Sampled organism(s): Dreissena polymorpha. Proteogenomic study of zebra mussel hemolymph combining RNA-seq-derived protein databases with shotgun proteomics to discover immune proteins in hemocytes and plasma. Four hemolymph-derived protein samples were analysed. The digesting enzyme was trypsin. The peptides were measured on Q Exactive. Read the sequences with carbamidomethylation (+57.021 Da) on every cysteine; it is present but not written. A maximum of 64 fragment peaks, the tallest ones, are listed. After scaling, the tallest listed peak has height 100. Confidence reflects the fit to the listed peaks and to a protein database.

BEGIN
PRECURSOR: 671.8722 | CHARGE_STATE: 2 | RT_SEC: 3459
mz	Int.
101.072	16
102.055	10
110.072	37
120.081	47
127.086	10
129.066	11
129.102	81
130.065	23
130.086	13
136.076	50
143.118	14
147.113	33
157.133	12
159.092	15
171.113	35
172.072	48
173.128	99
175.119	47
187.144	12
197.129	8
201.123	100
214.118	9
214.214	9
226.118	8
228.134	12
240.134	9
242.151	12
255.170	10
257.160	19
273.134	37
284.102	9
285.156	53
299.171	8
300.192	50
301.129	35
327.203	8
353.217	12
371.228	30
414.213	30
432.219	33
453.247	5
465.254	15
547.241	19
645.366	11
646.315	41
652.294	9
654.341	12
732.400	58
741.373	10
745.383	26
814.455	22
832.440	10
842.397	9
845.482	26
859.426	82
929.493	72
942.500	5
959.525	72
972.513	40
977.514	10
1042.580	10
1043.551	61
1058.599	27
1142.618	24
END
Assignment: SIVAINVVDQER
How sure: about even, 50%
Close rivals: SLVAINVVDQER - about even, 50%
The sequence fits with Ile and with Leu.
Measured neutral mass: 1341.730 Da
Peak assignments (first sequence):
101.07 imm Q
102.06 imm E
173.13 a2+
175.12 y1+
201.12 b2+
299.17 internal AIN
300.19 b3+
327.20 internal INV
353.22 b4-H2O+
371.23 b4+
414.21 y3-H2O+
432.22 y3+
646.32 y5+
745.38 y6+
842.40 y7-NH3+
859.43 y7+
972.51 y8+
1043.55 y9+
1142.62 y10+